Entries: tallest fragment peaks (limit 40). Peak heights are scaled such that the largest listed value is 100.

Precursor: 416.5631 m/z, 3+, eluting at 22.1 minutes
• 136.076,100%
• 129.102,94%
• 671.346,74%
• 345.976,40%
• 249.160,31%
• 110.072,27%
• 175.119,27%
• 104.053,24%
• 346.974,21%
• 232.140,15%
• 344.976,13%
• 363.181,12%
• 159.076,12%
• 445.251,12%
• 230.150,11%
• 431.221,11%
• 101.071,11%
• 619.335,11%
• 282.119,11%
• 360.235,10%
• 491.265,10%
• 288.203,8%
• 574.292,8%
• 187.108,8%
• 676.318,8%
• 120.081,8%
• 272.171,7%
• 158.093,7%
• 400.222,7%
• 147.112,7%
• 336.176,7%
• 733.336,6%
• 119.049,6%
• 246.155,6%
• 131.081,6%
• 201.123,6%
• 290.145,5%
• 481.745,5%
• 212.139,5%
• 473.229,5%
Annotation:
immonium Y	136.076
y7+	671.346
a2+	249.160
y1+	175.119
y5+	445.251
TK internal	230.150
y6+	574.292
y1-NH3+	158.093
y8++	400.222
y7++	336.176
y2+	246.155
TK-H2O internal	212.139
Top candidate: YLATKPEGAAAR
Conf.: 99%
Not ruled out: n/a
Modified residues: none; Matched intensity: 42%; Bonds covered: 6 of 11; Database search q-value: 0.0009; Order not fixed by the main ion series: Y1-T4, G8-A10

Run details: The peptides come from proteins digested with trypsin. Acquisition details: instrument Q Exactive HF, fragmentation HCD.